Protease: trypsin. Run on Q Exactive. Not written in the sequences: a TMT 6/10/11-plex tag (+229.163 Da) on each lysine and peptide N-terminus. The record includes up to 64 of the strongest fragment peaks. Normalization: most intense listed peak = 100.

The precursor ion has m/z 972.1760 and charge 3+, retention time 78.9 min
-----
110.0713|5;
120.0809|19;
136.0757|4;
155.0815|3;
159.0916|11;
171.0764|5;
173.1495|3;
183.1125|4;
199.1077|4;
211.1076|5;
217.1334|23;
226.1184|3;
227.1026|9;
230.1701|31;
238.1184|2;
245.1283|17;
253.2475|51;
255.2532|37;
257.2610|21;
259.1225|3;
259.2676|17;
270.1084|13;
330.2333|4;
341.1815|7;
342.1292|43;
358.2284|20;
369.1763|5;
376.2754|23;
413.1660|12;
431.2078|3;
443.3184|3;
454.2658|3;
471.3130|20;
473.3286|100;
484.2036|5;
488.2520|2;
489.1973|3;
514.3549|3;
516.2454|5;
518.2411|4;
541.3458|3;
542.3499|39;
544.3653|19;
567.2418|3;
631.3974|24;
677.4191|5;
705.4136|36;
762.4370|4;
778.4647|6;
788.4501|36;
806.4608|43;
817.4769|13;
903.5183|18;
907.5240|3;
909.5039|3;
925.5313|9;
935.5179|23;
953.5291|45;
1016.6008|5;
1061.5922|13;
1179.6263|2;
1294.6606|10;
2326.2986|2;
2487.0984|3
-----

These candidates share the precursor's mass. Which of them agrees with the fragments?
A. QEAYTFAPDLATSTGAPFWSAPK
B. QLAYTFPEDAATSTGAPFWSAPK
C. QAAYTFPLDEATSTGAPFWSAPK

Candidate B.

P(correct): 0.99
Assignments: {"120.0809": "imm F", "136.0757": "imm Y", "159.0916": "imm W", "199.1077": "int(PE-CO)", "217.1334": "int(FP-CO)", "226.1184": "int(GAP)", "227.1026": "int(PE)", "230.1701": "whole tag", "245.1283": "int(FP)", "330.2333": "a1", "342.1292": "int(PED)", "358.2284": "b1", "376.2754": "y1", "413.1660": "int(PEDA)", "431.2078": "int(PFW)", "443.3184": "a2", "471.3130": "b2", "473.3286": "y2", "484.2036": "int(PEDAA)", "489.1973": "int(FPED)", "514.3549": "a3", "518.2411": "int(PFWS)", "542.3499": "b3", "544.3653": "y3", "631.3974": "y4", "677.4191": "a4", "705.4136": "b4", "778.4647": "a5", "788.4501": "b5-H2O", "806.4608": "b5", "817.4769": "y5", "925.5313": "a6", "935.5179": "b6-H2O", "953.5291": "b6", "1061.5922": "y7", "1179.6263": "b8", "1294.6606": "b9"}